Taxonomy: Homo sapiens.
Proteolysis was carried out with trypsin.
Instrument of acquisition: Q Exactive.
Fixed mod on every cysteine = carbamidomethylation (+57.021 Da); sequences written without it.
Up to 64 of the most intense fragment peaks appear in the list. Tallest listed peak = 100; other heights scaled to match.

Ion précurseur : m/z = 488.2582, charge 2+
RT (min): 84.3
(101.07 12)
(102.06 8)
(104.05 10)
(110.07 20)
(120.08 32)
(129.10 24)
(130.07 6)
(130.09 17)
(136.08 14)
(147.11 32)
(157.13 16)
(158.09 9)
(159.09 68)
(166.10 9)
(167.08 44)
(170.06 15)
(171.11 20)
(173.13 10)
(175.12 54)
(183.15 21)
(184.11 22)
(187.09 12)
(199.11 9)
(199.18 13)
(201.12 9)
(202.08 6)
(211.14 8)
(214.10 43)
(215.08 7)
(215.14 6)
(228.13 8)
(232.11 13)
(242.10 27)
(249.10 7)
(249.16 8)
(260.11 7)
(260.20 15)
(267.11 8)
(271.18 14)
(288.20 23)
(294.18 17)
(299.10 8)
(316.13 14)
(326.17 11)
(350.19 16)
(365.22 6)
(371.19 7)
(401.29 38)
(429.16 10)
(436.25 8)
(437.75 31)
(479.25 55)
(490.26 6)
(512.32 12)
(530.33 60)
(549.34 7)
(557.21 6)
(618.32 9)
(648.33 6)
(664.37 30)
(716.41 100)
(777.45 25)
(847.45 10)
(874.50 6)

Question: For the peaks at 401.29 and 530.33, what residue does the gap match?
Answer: The separation is 129.04, consistent with glutamate (E) at residue mass 129.04.

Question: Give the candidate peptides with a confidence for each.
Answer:
1. QMWEILR (firm)

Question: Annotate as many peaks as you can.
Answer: 175.12 = y1, 288.20 = y2, 401.29 = y3, 530.33 = y4, 716.41 = y5, 847.45 = y6, 260.11 = b2, 158.09 = y1-NH3, 271.18 = y2-NH3, 512.32 = y4-H2O, 350.19 = y5-NH3++, 242.10 = b2-H2O, 429.16 = b3-NH3, 557.21 = b4-H2O, 101.07 = a1, 232.11 = a2, 479.25 = p-H2O++, 316.13 = internal WE, 102.06 = imm(E), 104.05 = imm(M), 159.09 = imm(W)